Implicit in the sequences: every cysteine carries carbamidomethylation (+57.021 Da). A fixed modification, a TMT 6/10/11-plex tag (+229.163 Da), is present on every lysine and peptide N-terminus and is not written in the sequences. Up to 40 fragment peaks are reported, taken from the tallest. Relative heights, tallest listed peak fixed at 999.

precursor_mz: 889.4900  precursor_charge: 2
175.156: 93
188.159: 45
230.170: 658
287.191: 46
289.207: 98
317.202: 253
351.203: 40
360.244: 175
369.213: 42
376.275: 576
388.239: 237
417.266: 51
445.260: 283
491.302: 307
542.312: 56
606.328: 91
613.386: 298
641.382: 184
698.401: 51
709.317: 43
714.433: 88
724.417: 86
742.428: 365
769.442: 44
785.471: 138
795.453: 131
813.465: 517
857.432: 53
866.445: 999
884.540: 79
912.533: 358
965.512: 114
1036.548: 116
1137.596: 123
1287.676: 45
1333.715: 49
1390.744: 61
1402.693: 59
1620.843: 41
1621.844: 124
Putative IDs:
1. SAGPVTAVPYDDK 99%
Mods: only the fixed ones
Chemical formula: C74[13C]8H130N16[15N]2O25
Calculated monoisotopic mass: 1776.9664 Da
Share of listed intensity explained: 92%
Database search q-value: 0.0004
Species: Mus musculus
Neutral mass: 1776.965 Da
Annotation:
| m/z | ion |
|---|---|
| 230.170 | intact tag |
| 289.207 | a1 |
| 317.202 | b1 |
| 360.244 | a2 |
| 369.213 | internal PVTA |
| 376.275 | y1 |
| 388.239 | b2 |
| 417.266 | a3 |
| 445.260 | b3 |
| 491.302 | y2 |
| 542.312 | b4 |
| 606.328 | y3 |
| 613.386 | a5 |
| 641.382 | b5 |
| 714.433 | a6 |
| 724.417 | b6-H2O |
| 742.428 | b6 |
| 785.471 | a7 |
| 795.453 | b7-H2O |
| 813.465 | b7 |
| 866.445 | y5 |
| 884.540 | a8 |
| 912.533 | b8 |
| 965.512 | y6 |
| 1036.548 | y7 |
| 1137.596 | y8 |
| 1287.676 | b11 |
| 1333.715 | y10 |
| 1390.744 | y11 |
| 1402.693 | b12 |

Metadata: Organism(s): Mus musculus. Enzyme used for proteolysis: trypsin. Instrument = Orbitrap Fusion Lumos.